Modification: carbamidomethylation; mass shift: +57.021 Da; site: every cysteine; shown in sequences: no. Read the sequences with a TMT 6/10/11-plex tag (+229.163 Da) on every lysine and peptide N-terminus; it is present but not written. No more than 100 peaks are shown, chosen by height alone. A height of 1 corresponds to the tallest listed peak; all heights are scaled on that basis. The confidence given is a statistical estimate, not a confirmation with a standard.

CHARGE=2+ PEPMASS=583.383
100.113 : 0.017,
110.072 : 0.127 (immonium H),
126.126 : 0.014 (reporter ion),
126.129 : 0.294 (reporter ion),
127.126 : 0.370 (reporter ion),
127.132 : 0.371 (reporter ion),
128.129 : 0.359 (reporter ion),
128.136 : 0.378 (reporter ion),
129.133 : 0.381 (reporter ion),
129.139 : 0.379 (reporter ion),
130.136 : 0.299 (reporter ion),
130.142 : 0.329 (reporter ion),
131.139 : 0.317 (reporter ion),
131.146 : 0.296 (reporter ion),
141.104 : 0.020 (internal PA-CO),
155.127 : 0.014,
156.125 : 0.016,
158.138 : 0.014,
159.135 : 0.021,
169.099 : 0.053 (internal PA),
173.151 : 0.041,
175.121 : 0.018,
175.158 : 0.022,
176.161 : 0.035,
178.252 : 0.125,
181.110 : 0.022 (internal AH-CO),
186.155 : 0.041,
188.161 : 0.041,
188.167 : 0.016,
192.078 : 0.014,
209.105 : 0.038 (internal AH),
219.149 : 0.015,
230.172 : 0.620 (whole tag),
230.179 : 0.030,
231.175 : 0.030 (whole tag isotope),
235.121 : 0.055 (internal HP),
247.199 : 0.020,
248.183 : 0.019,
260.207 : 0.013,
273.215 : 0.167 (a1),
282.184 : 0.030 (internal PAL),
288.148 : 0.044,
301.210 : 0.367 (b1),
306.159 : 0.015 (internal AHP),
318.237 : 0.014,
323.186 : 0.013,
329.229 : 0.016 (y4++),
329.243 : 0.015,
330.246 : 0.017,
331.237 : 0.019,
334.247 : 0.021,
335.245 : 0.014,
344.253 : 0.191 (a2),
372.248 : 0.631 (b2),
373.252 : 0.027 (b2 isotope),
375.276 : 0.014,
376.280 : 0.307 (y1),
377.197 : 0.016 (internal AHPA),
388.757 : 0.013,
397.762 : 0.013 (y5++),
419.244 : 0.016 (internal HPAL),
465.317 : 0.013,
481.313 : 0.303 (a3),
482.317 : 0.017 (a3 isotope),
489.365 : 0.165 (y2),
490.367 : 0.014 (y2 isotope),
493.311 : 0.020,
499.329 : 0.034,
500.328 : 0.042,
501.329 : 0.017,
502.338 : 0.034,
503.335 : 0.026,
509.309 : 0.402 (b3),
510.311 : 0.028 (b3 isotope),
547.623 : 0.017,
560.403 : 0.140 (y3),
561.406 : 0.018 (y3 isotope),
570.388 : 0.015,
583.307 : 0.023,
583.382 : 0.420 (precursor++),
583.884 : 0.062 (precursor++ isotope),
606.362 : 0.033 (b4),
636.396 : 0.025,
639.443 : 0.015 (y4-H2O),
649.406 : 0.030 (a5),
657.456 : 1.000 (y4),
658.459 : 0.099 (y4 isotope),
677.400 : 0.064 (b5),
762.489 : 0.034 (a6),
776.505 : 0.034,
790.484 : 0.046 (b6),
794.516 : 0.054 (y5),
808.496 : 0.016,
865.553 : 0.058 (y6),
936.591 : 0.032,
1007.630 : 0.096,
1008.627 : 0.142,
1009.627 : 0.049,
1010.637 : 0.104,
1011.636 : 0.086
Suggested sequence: AAHPALK, probability 0.99
PTMs: only the fixed ones | Formula: C48[13C]8H94N12[15N]2O12 | Bond coverage: 6 of 6 | Species: Desulfitobacterium hafniense | Measured neutral mass: 1164.751 Da

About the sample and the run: Source species: Desulfitobacterium hafniense DCB-2. The sample: strain: DCB-2; material: cells; extract: OFF-Gel peptide fraction; fraction: 12. Proteins were cut into peptides with trypsin. Spectra were recorded on Orbitrap Fusion Lumos using HCD fragmentation.